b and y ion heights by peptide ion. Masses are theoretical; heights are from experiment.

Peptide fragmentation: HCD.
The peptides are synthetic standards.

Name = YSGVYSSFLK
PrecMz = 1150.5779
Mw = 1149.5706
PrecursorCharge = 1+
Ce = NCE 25
(581.329,999) "y5"
(744.393,929) "y6"
(494.297,769) "y4"
(1004.472,450) "b9"
(900.483,400) "y8"
(407.265,390) "y3"
(891.388,390) "b8"
(407.193,370) "b4"
(570.256,220) "b5"
(987.515,160) "y9"
(657.288,110) "b6"
(843.461,110) "y7"
(260.197,90) "y2"
(308.124,70) "b3"
(147.113,60) "y1"
(251.103,40) "b2"
$$$$

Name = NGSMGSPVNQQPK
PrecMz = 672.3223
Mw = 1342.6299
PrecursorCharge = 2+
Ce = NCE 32
(810.447,999) "y7"
(954.500,709) "y9"
(259.104,320) "b3"
(172.072,310) "b2"
(244.166,300) "y2"
(1085.541,280) "y10"
(897.479,230) "y8"
(405.727,220) "y7 2+"
(614.326,220) "y5"
(372.224,70) "y3"
(500.283,60) "y4"
(543.274,60) "y10 2+"
(713.394,60) "y6"
(1172.573,60) "y11"
(449.243,40) "y8 2+"
(147.113,30) "y1"
(534.198,30) "b6"
(390.144,20) "b4"
(447.166,20) "b5"
(972.420,10) "b10"
(1229.594,10) "y12"
$$$$

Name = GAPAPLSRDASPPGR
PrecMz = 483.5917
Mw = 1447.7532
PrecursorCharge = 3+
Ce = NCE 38
(576.810,999) "y11 2+"
(612.328,320) "y12 2+"
(660.855,230) "y13 2+"
(528.283,160) "y10 2+"
(175.119,110) "y1"
(471.741,110) "y9 2+"
(584.315,100) "y6"
(426.246,80) "y4"
(226.119,60) "b3"
(129.066,50) "b2"
(329.193,40) "y3"
(699.342,40) "y7"
(513.278,30) "y5"
(232.140,10) "y2"
(297.156,10) "b4"
$$$$

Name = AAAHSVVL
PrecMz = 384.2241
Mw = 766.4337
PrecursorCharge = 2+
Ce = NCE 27
(132.102,999) "y1"
(537.278,969) "b6"
(636.346,420) "b7"
(438.210,370) "b5"
(351.178,220) "b4"
(231.170,170) "y2"
(143.081,50) "b2"
(269.143,30) "b6 2+"
(625.367,20) "y6"
$$$$

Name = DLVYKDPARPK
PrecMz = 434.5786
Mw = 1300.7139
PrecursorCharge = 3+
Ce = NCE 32
(568.357,999) "y5"
(284.682,416) "y5 2+"
(229.118,366) "b2"
(683.383,350) "y6"
(406.243,250) "y7 2+"
(487.775,216) "y8 2+"
(471.304,183) "y4"
(537.309,150) "y9 2+"
(811.478,117) "y7"
(244.166,67) "y2"
(328.187,67) "b3"
(400.267,50) "y3"
(734.372,50) "b6"
(147.113,33) "y1"
(342.195,33) "y6 2+"
(974.542,17) "y8"
$$$$

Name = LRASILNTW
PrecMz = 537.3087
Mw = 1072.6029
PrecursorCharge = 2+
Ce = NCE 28
(768.473,999) "b7"
(869.520,839) "b8"
(654.430,749) "b6"
(205.097,559) "y1"
(306.145,529) "y2"
(541.346,440) "b5"
(435.264,190) "b8 2+"
(384.740,60) "b7 2+"
(270.192,50) "b2"
(420.188,50) "y3"
(428.262,40) "b4"
(327.719,30) "b6 2+"
(533.272,20) "y4"
(341.230,10) "b3"
$$$$

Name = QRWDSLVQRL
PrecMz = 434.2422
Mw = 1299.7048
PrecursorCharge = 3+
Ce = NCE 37
(515.330,999) "y4"
(416.262,659) "y3"
(586.273,549) "b4"
(673.305,410) "b5"
(285.167,250) "b2"
(132.102,230) "y1"
(628.414,170) "y5"
(288.203,120) "y2"
$$$$

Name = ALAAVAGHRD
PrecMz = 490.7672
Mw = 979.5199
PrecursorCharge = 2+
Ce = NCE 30
(555.263,999) "y5"
(796.406,719) "y8"
(185.128,699) "b2"
(484.226,509) "y4"
(398.707,450) "y8 2+"
(725.369,410) "y7"
(134.045,370) "y1"
(654.332,340) "y6"
(256.166,320) "b3"
(327.203,260) "b4"
(363.188,230) "y7 2+"
$$$$

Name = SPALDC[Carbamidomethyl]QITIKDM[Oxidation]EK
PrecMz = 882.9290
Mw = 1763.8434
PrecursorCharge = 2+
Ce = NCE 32
(256.129,999) "b3"
(666.313,571) "y5"
(880.444,523) "y7"
(185.092,380) "b2"
(484.240,380) "b5"
(538.218,380) "y4"
(839.413,380) "y14 2+"
(993.529,333) "y8"
(1281.618,285) "y10"
(1396.645,285) "y11"
(423.191,143) "y3"
(755.368,143) "y12 2+"
(790.887,143) "y13 2+"
(885.413,143) "b8"
(147.113,95) "y1"
(369.213,95) "b4"
(641.312,95) "y10 2+"
(772.329,95) "b7"
(779.397,95) "y6"
$$$$

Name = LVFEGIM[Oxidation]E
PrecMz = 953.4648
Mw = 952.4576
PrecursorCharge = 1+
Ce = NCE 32
(295.096,999) "y2"
(213.160,270) "b2"
(546.292,210) "b5"
(408.180,120) "y3"
(360.228,110) "b3"
(594.244,110) "y5"
(741.312,100) "y6"
(465.201,90) "y4"
(489.271,40) "b4"
(806.412,10) "b7"
$$$$

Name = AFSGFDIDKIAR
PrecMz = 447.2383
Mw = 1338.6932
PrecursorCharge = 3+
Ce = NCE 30
(561.301,999) "y10 2+"
(830.473,410) "y7"
(602.362,400) "y5"
(517.785,320) "y9 2+"
(219.113,310) "b2"
(715.446,260) "y6"
(489.274,240) "y8 2+"
(487.335,220) "y4"
(415.740,180) "y7 2+"
(246.156,120) "y2"
(359.240,120) "y3"
(175.119,100) "y1"
(358.227,80) "y6 2+"
(634.835,80) "y11 2+"
(977.541,50) "y8"
(244.171,40) "y4 2+"
(1034.563,40) "y9"
(301.685,30) "y5 2+"
$$$$

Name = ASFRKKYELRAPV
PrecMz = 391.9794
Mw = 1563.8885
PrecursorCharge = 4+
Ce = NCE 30
(427.247,999) "b10 3+"
(498.624,721) "y12 3+"
(450.926,611) "b11 3+"
(469.614,166) "y11 3+"
(483.277,155) "b12 3+"
(215.139,100) "y2"
(555.361,100) "y5"
(684.404,89) "y6"
(359.722,67) "b6 2+"
(640.367,67) "b10 2+"
(847.467,67) "y7"
(159.076,44) "b2"
(118.086,33) "y1"
(441.253,33) "b7 2+"
(505.775,33) "b8 2+"
(590.341,33) "b5"
(675.886,33) "b11 2+"
(424.237,22) "y7 2+"
(488.285,22) "y8 2+"
(286.176,11) "y3"
(718.436,11) "b6"
$$$$

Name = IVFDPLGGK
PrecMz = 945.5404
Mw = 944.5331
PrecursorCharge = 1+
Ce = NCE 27
(471.293,999) "y5"
(733.388,210) "y7"
(586.320,140) "y6"
(742.413,90) "b7"
(475.255,60) "b4"
(685.392,60) "b6"
(799.435,60) "b8"
(261.156,50) "y3"
(572.308,50) "b5"
(213.160,40) "b2"
$$$$